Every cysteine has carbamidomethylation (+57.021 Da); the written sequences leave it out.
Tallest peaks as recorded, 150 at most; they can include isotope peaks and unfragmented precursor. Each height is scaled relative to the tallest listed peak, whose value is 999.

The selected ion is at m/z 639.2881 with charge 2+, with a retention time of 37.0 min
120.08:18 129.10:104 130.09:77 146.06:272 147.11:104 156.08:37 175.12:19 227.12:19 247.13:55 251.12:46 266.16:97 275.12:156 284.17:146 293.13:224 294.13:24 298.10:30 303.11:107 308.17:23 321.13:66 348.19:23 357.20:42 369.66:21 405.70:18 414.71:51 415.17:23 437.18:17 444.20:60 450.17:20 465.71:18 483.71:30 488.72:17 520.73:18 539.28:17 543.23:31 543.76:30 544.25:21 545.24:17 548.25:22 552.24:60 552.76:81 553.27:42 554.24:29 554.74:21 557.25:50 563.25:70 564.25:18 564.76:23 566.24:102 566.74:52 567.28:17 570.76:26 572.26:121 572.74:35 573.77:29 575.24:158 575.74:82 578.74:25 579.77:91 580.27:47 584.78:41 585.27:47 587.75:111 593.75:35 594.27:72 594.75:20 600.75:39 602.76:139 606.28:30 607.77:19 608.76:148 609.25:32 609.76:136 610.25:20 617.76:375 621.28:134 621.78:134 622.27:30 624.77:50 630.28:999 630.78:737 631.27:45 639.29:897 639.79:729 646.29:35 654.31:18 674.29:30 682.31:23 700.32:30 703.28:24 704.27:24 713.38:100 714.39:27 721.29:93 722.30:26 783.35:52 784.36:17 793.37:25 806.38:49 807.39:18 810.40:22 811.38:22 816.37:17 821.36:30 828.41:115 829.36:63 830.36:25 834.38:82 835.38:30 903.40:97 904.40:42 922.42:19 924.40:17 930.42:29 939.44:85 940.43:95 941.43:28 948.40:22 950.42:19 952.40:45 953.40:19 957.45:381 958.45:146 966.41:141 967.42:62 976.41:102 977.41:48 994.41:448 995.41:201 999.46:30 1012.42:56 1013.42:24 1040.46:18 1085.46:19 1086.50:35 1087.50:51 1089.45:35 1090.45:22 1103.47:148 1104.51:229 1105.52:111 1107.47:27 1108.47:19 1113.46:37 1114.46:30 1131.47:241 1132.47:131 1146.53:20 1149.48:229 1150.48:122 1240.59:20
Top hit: [Acetyl]-MFEDRLCHK 80%
Fragment matches: 147.11 y1, 284.17 y2, 444.20 y3, 713.38 y5, 357.20 y5++, 828.41 y6, 414.71 y6++, 957.45 y7, 1104.51 y8, 552.76 y8++, 321.13 b2, 450.17 b3, 721.29 b5, 834.38 b6, 994.41 b7, 1131.47 b8, 566.24 b8++, 129.10 y1-H2O, 130.09 y1-NH3, 266.16 y2-H2O, 810.40 y6-H2O, 811.38 y6-NH3, 405.70 y6-H2O++, 939.44 y7-H2O, 940.43 y7-NH3, 1086.50 y8-H2O, 1087.50 y8-NH3, 543.76 y8-H2O++, 303.11 b2-H2O, 703.28 b5-H2O, 704.27 b5-NH3, 816.37 b6-H2O, 1113.46 b8-H2O, 146.06 a1, 293.13 a2, 806.38 a6, 966.41 a7, 1103.47 a8, 630.28 precursor-H2O++, 639.29 precursor++, 298.10 CH internal, 548.25 FEDR internal, 567.28 RLCH internal, 120.08 imm F, 294.13 a2 iso1, 553.27 y8++ iso1, 566.74 b8++ iso1, 630.78 precursor-H2O++ iso1, 639.79 precursor++ iso1, 714.39 y5 iso1, 722.30 b5 iso1, 807.39 a6 iso1, 835.38 b6 iso1, 941.43 y7-NH3 iso1, 958.45 y7 iso1, 967.42 a7 iso1, 995.41 b7 iso1, 1105.52 y8 iso1, 1114.46 b8-H2O iso1, 1132.47 b8 iso1

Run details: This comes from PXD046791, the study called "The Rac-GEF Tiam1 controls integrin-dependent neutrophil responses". Organism: Mus musculus. Sample conditions: material: neutrophils; treatment: fMLP; bait GST-Rac1-G15A; extract: GST-Rac1-G15A pull-down, high-pH reversed-phase fractions. Proteins were digested with trypsin. Fragmentation: HCD; instrument: Orbitrap Fusion Lumos.